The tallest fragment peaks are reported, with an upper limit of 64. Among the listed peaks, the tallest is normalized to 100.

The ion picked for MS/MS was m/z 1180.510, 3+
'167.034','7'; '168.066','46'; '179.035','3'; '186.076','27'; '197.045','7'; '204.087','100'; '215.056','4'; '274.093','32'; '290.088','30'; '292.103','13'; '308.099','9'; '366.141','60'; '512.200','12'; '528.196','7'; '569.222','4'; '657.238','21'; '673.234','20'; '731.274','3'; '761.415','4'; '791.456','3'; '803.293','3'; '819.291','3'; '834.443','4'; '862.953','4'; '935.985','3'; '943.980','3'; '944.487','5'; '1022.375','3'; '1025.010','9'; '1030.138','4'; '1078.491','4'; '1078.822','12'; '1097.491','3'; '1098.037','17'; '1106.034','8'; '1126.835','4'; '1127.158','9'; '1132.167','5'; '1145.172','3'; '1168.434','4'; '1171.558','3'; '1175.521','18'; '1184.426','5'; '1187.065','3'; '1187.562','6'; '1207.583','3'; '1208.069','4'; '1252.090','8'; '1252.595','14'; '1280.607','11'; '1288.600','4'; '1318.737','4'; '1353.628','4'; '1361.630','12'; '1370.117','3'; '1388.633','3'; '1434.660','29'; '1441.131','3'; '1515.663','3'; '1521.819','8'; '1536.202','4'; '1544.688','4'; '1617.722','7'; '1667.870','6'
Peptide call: no reliable match
Observed mass: 3538.508 Da

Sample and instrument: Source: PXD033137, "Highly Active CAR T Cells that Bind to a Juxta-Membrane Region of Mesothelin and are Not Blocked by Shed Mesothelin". The specimen is from Homo sapiens. Digestion enzyme: trypsin. Analysis was carried out on Orbitrap Fusion.